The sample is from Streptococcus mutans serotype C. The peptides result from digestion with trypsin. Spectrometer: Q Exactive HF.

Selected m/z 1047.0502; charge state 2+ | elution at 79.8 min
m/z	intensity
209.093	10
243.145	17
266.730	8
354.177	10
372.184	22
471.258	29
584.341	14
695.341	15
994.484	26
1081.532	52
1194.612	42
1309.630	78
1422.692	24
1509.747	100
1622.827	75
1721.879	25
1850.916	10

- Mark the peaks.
  243.15  b2
354.18  b3-H2O
372.18  b3
471.26  b4
584.34  b5
695.34  y6
994.48  y9
1081.53  y10
1194.61  y11
1309.63  y12
1422.69  y13
1509.75  y14
1622.83  y15
1721.88  y16
1850.92  y17

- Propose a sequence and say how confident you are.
  NKEVISIDISGLEAGTQYR, probability 99%